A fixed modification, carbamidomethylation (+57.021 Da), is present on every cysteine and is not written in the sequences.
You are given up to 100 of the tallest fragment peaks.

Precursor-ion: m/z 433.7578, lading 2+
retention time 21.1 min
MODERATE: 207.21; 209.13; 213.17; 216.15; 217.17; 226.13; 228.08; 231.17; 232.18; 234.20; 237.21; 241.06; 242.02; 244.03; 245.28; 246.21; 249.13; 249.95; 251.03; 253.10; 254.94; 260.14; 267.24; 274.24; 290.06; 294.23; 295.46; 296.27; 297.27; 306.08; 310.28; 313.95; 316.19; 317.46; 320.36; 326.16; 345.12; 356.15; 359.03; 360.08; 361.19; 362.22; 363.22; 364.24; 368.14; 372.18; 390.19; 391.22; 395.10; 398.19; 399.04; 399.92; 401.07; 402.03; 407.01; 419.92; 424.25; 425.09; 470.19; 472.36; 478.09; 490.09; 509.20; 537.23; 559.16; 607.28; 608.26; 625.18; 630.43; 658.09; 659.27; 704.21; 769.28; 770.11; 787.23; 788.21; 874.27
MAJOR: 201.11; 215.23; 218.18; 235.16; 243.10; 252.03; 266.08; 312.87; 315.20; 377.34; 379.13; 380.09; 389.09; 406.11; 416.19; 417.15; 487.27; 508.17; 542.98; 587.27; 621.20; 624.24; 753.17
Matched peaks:
487.27 y4
624.24 y5
312.87 y5^2+
753.17 y6
377.34 y6^2+
243.10 b2
508.17 b4
621.20 b5
228.08 y2-18
607.28 y5-17
625.18 y5 13C
Top hit: LEHQLVK - 98%
Mods: none; Calculated monoisotopic mass: 865.5022 Da; Precursor error: -1.3 ppm; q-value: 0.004; Peptide ends: one end was not made by the enzyme; Residues the ladder does not order: V6-K7

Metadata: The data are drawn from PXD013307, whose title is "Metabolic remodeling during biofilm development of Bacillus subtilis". The biological source of the sample is Bacillus subtilis subsp. subtilis NCIB 3610 = ATCC 6051 = DSM 10. Sample conditions: strain: NCIB 3610; material: pellicle biofilm cells; time: 32 h. Digestion of the proteins employed trypsin. Ion dissociation was performed by HCD. Fragment tolerance: 0.5 m/z.